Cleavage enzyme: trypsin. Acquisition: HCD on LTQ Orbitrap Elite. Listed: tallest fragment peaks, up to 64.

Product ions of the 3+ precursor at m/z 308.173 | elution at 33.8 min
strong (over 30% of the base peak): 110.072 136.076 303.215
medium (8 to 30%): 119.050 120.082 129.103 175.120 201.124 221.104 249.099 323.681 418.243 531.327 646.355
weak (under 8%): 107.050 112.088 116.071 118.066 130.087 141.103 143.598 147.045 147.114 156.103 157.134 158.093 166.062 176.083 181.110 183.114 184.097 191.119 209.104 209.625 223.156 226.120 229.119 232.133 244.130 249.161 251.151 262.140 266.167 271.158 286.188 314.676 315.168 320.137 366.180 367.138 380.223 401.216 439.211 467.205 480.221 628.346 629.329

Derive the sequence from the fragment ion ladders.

The neutral mass is 921.497 Da for the 3+ precursor at m/z 308.173.

The y series is read from the C-terminus and starts from water plus a proton (19.018):
y1 175.120: +156.102 = R
y2 303.215: +128.095 = K
y3 418.243: +115.028 = D
y4 531.327: +113.084 = L/I
y5 646.355: +115.028 = D
Spacing between the final y ion and MH+: 276.15 = a mass that would fit L/I + Y

Result: {276.15}DLDKR, incomplete where a mass is shown. L = Leu or Ile.

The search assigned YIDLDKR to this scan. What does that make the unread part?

276.15 Da is YI, whose residues add up to 276.147.
Its calculated mass is 921.492 Da, and the precursor gives 921.497.

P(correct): 99%
Interpreted peaks:
136.076  immonium Y
303.215  y2
646.355  y5
201.124  internal-ID-CO
175.120  y1
418.243  y3
531.327  y4
323.681  y5^2
229.119  internal-ID
266.167  y4^2
249.161  a2
286.188  y2-NH3
380.223  y6^2
401.216  y3-NH3
143.598  y2-NH3^2
629.329  y5-NH3
209.625  y3^2
315.168  y5-NH3^2
244.130  internal-DK
158.093  y1-NH3
628.346  y5-H2O
112.088  immonium R-NH3
314.676  y5-H2O^2